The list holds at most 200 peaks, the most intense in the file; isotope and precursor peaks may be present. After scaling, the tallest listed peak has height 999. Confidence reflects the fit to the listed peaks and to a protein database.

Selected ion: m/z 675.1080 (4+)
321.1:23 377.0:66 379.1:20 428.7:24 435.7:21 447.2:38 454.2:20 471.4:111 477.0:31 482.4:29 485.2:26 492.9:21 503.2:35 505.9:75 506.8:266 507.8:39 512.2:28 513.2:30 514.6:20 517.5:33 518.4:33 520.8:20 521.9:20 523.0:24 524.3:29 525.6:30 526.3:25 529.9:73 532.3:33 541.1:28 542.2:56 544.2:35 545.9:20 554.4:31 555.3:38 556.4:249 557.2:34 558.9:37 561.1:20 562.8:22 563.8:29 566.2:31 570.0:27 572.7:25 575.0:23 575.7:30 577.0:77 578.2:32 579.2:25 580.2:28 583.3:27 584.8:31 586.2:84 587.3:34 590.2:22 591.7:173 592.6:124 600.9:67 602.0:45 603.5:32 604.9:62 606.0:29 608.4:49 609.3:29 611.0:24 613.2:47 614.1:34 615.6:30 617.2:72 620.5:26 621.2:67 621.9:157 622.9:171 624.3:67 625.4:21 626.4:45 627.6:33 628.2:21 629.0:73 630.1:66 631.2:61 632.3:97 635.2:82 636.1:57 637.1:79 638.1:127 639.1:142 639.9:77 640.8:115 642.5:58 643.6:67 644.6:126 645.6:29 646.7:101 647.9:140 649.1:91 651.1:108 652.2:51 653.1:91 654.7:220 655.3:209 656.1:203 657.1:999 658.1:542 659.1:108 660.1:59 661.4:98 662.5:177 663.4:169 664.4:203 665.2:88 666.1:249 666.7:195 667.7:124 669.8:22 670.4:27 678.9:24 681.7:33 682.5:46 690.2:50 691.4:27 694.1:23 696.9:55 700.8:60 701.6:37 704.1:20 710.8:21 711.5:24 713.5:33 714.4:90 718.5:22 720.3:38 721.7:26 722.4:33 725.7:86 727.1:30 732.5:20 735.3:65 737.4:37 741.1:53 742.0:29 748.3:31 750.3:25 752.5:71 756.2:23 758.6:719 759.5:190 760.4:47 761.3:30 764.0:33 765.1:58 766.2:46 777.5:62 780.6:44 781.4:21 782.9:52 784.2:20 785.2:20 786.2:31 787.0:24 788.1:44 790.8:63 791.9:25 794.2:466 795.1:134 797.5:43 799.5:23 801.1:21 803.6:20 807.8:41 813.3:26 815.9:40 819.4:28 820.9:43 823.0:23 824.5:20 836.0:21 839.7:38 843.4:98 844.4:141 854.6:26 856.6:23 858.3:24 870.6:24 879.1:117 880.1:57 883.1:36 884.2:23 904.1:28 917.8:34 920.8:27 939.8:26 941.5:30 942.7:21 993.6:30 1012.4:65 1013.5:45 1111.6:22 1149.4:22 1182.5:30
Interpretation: ARPDDEEGAAVAPGHPLAKGYLPLPR, probability 99%
Chemical formula: C120H189N35O36
Precursor mass error: -0.2 ppm
Share of listed intensity explained: 16%
Bond coverage: 6 of 25
Protein match: Choline/ethanolamine transporter FLVCR1 (FLVCR1, Q9Y5Y0)
Neutral mass: 2696.403 Da
Residues whose order the peaks leave open: A1-E7, G8-A9, G14-R26
Annotated peaks: [(794.2, "y_15 2+"), (843.4, "y_16 2+"), (879.1, "y_17 2+"), (813.3, "b_7"), (471.4, "b_9 2+"), (1012.4, "b_10"), (506.8, "b_10 2+"), (591.7, "b_12 2+"), (640.8, "b_13 2+"), (758.6, "y_14 2+ or y_6"), (1013.5, "b_10 iso1")]

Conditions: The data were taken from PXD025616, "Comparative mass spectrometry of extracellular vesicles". Species listed for the study: Homo sapiens and Mus musculus. Recorded for this sample: treatment: ITGAV immunoprecipitation; extract: anti-ITGAV pull-down with streptavidin magnetic beads. Digestion enzyme: trypsin. For these measurements the instrument was Orbitrap Fusion Lumos and fragmentation was done by CID. The fragment scans are low resolution (about ±0.5 m/z).